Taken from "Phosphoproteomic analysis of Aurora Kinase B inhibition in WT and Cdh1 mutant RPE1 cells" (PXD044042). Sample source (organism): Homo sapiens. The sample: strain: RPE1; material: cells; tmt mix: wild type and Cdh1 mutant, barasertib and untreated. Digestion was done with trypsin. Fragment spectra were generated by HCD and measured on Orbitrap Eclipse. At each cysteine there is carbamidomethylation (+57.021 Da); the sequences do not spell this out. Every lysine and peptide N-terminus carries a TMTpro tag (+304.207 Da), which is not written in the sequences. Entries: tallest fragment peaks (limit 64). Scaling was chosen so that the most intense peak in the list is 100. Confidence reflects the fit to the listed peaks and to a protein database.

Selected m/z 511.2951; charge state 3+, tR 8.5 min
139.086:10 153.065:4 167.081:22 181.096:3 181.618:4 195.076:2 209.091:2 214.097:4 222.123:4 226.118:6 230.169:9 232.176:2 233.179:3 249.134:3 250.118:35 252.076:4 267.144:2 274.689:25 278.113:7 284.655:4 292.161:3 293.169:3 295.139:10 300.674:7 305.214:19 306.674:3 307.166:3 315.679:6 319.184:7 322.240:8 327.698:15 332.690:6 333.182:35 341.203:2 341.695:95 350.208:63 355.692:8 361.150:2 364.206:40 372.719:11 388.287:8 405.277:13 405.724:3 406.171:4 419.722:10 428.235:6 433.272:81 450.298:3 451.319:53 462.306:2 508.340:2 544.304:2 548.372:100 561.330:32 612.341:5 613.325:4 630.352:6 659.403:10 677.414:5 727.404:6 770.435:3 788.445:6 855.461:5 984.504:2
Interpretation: QQS[Dehydrated]PQEPK
Match probability: 0.90
Mods: dehydration on S3
Formula: C55[13C]14H112N14[15N]4O20
Error: -1.1 ppm
Matched intensity: 48%
Bonds covered: 7 of 7
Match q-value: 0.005
From protein: LIM domain and actin-binding protein 1 (LIMA1, Q9UHB6)
Residues the ladder does not order: none
Ion assignments: 139.086 = int S[Dehydrated]P-CO, 167.081 = int S[Dehydrated]P, 226.118 = int PQ, 274.689 = y2^2, 295.139 = int QS[Dehydrated]P, 305.214 = whole tag, 405.277 = a1, 433.272 = b1, 451.319 = y1, 544.304 = b2-NH3, 548.372 = y2, 561.330 = b2, 612.341 = b3-H2O, 613.325 = b3-NH3, 630.352 = b3, 659.403 = y3-H2O, 677.414 = y3, 727.404 = b4, 788.445 = y4-NH3, 855.461 = b5, 984.504 = b6